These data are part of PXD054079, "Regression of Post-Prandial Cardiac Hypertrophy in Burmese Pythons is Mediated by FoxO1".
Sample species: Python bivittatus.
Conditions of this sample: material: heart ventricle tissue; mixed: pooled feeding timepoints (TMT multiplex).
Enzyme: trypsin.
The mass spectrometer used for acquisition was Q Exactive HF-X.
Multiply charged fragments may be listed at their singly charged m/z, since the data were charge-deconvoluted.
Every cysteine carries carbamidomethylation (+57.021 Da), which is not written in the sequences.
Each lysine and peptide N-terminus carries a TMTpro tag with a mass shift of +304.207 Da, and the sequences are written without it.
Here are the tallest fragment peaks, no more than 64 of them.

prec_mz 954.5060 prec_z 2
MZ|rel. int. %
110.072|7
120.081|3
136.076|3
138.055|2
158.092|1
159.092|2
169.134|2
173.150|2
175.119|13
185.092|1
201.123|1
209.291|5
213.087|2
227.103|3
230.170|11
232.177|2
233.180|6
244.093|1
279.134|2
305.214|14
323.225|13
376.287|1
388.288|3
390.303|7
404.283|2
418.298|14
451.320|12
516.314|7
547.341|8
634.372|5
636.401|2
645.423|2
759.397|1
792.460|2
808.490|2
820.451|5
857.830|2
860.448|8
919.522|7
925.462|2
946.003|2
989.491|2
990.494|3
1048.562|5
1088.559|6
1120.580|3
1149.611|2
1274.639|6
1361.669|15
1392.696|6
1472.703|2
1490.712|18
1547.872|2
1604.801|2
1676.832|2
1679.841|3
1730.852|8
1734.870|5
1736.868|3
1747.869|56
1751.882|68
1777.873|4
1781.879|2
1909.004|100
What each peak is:
ion	m/z
y1	175.119
y4	516.314
y6	759.397
y7	860.448
y8	989.491
y9	1088.559
y10	1274.639
y11	1361.669
y12	1490.712
b1	418.298
b2	547.341
b3	634.372
b4	820.451
b5	919.522
b6	1048.562
b7	1149.611
b9	1392.696
y1-NH3	158.092
y12-H2O	1472.703
a1	390.303
a4	792.460
imm W	159.092
whole tag	305.214
Top candidate: IESWVETNELVER - high, 99%
Modified residues: only the fixed ones; Molecular formula: C78[13C]7H135N19[15N]2O28; Matched intensity: 31%; Backbone bonds with an ion: 9 of 12; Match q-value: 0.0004; Protein's organism: Python bivittatus; Observed mass: 1906.997 Da